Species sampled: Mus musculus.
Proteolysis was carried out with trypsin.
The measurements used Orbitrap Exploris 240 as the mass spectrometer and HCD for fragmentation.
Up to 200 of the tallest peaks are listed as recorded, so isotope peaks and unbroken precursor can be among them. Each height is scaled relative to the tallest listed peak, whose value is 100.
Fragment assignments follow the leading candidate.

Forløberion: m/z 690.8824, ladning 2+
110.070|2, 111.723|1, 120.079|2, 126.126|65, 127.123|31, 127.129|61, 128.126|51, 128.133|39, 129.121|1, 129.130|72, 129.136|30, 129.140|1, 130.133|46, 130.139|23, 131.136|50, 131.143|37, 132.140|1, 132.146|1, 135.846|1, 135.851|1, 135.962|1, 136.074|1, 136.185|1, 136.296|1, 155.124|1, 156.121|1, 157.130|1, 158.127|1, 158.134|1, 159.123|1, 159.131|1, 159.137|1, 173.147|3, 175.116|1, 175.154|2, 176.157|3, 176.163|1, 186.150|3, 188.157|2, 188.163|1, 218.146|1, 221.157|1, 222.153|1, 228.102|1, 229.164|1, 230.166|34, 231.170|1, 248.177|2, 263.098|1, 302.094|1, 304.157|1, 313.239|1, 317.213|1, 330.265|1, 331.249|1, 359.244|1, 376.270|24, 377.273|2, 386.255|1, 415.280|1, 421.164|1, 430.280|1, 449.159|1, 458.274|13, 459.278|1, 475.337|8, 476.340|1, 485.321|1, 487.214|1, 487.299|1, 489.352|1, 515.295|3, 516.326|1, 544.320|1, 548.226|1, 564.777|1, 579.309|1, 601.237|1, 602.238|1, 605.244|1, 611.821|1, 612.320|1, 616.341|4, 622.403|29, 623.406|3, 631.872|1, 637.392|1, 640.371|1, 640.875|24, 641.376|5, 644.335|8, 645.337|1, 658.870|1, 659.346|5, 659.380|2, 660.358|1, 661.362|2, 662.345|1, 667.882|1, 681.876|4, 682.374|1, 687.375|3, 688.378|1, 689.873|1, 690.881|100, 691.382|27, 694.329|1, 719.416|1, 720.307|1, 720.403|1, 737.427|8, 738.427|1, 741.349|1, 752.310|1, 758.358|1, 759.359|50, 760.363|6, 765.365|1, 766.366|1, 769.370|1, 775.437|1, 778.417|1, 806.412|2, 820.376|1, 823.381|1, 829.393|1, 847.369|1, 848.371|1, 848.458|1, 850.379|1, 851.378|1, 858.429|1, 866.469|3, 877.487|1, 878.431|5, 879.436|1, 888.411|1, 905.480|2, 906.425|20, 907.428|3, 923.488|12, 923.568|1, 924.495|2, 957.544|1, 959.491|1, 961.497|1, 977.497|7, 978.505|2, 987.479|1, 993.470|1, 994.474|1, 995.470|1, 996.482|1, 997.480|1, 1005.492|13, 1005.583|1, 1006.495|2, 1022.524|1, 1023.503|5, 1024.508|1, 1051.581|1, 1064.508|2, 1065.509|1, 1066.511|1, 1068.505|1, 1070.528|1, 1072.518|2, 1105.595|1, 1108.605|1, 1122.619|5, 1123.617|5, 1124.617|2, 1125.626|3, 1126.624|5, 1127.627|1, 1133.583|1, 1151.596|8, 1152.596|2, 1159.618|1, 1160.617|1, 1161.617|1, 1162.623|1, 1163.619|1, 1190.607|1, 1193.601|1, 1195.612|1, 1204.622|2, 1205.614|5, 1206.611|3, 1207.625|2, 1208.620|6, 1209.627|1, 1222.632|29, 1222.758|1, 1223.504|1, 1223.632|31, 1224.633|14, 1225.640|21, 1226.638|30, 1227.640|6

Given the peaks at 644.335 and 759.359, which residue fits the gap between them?
The peaks are 115.024 apart, matching aspartate (D) with residue mass 115.027.

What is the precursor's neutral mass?
Mass (neutral) 1379.750 Da, computed as (m/z − 1.00728) × 2.

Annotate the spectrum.
376.270: y1
475.337: y2
622.403: y3
737.427: y4
866.469: y5
923.488: y6
458.274: b1
515.295: b2
644.335: b3
759.359: b4
906.425: b5
1005.492: b6
359.244: y1-NH3
719.416: y4-H2O
720.403: y4-NH3
848.458: y5-H2O
905.480: y6-H2O
741.349: b4-H2O
888.411: b5-H2O
987.479: b6-H2O
430.280: a1
487.299: a2
616.341: a3
878.431: a5
977.497: a6
681.876: p-H2O^2
690.881: p^2
263.098: internal DF
302.094: internal GED
449.159: internal GEDF
120.079: imm(F)
230.166: tag ion
126.126: tag reporter
127.123: tag reporter
127.129: tag reporter
128.126: tag reporter
128.133: tag reporter
129.130: tag reporter
129.136: tag reporter
129.140: tag reporter
130.133: tag reporter
130.139: tag reporter
131.136: tag reporter
131.143: tag reporter
132.140: tag reporter 13C
132.146: tag reporter 13C
231.170: tag ion 13C
377.273: y1 13C
459.278: b1 13C
476.340: y2 13C
623.406: y3 13C
645.337: b3 13C
682.374: p-H2O^2 13C
691.382: p^2 13C
738.427: y4 13C
760.363: b4 13C
879.436: a5 13C
907.428: b5 13C
924.495: y6 13C
978.505: a6 13C
1006.495: b6 13C

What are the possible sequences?
[TMT6plex]-K[Succinyl]GEDFVK[TMT6plex]
ID confidence: 0.90